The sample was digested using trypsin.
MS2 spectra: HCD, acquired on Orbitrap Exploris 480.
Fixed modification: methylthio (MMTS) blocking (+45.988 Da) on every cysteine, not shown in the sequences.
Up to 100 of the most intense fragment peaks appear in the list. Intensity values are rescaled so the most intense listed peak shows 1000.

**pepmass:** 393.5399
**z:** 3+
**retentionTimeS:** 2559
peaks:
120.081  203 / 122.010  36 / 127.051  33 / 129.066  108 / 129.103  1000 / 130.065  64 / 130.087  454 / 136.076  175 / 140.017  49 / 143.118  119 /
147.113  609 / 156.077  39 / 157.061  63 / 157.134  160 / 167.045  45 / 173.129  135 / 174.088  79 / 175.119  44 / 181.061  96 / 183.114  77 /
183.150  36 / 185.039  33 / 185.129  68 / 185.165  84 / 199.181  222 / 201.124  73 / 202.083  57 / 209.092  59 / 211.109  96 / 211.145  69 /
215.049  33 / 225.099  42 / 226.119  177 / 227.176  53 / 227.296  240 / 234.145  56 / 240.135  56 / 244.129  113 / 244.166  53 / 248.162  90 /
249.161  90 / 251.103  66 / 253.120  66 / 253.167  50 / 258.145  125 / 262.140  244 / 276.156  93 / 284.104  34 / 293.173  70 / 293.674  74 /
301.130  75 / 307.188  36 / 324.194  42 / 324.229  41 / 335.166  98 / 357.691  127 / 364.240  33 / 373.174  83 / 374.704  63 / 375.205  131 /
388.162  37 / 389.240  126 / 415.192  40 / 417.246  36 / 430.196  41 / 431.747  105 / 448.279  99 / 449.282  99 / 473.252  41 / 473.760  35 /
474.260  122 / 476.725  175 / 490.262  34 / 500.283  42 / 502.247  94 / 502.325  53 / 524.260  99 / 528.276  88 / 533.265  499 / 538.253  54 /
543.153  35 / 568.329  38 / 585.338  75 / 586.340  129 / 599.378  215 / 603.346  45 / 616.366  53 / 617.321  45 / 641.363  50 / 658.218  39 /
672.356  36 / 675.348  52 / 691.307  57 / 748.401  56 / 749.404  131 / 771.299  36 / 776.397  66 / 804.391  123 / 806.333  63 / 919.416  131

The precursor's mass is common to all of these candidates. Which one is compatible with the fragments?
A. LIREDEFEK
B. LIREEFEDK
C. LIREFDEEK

The answer is LIREEFEDK, option B. The number of matched b and y ions is 5 for A, 7 for B and 5 for C.

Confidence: 95%
Fragment ions: y1+ 147.11, y2+ 262.14, y4+ 538.25, y7++ 476.73, y8++ 533.27, b2+ 227.18, b5+ 641.36, y1-H2O+ 129.10, y1-NH3+ 130.09, y2-H2O+ 244.13, y3-H2O+ 373.17, y8-H2O++ 524.26, a2+ 199.18, internal-REE 415.19, internal-IREE 528.28, imm(F) 120.08